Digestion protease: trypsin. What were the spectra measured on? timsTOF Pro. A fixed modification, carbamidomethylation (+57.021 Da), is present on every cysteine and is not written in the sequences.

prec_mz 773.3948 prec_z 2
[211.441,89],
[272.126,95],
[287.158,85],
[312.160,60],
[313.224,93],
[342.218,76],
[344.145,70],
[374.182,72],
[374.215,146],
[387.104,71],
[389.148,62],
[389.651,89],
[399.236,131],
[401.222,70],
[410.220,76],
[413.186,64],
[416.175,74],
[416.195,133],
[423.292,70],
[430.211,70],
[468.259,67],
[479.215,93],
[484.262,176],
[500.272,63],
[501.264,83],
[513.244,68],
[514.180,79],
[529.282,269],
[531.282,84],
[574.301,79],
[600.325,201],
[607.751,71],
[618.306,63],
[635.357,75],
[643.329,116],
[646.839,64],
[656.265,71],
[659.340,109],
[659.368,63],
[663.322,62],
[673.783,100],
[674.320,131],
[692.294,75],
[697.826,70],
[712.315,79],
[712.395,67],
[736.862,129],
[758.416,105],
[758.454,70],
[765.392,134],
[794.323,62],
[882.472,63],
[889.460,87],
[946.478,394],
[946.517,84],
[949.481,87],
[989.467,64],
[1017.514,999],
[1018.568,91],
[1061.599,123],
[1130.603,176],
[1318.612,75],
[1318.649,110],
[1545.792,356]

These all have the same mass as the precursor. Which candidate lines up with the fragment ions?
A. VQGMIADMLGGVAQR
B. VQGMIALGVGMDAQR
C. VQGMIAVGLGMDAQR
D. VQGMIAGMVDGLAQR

D

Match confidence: 99%
Fragment annotation: 374.215 y3 | 659.340 y6 | 758.416 y7 | 889.460 y8 | 946.478 y9 | 1017.514 y10 | 1130.603 y11 | 1318.649 y13 | 416.195 b4 | 529.282 b5 | 600.325 b6 | 1545.792 parent | 272.126 internal VDG | 430.211 internal QGMI